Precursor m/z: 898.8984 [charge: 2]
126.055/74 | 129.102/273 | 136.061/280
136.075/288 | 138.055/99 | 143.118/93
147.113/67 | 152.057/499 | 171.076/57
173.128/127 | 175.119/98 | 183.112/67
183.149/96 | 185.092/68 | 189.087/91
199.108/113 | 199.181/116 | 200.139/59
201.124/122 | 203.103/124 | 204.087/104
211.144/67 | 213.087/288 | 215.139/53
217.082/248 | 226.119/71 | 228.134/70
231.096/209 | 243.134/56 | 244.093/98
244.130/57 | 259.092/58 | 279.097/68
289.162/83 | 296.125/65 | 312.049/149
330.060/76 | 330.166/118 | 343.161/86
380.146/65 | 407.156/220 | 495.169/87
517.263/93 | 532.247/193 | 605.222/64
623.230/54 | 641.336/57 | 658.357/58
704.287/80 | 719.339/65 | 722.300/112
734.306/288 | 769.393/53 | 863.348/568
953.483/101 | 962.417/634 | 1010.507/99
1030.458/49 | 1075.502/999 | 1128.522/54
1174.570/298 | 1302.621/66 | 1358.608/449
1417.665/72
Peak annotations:
- y1 +R, 175.119
- y2 +N, 289.162
- y4 +NE, 532.247
- y6 +SD, 734.306
- y7 +E, 863.348
- y8 +V, 962.417
- y9 +L, 1075.502
- y10 +V, 1174.570
- y11 +Q, 1302.621
- y12 +D, 1417.665
- b2 +SE, 217.082
- b3 +Y, 380.146
- b4 +D, 495.169
- b5 +Q, 623.230
- b6 +V, 722.300
- b5-H2O, 605.222
- b6-H2O, 704.287
- a2, 189.087
- int(QV-CO), 200.139
- int(QV), 228.134
- int(DQ), 244.093
- int(YD), 279.097
- int(DQV), 343.161
- int(YDQ), 407.156
- immonium Y, 136.075
Likeliest peptide: SEYDQVLVESDNENR (99%)
Molecular formula: C73H113N21O32
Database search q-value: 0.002

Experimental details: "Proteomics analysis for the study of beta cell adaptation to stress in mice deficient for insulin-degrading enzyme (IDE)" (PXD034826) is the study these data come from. The sample comes from Mus musculus. Conditions of this sample: strain: NOD; material: pancreatic islets. Peptides were produced with trypsin as the protease. The mass spectrometer used for acquisition was timsTOF. Multiply charged fragments may be listed at their singly charged m/z, since the data were charge-deconvoluted.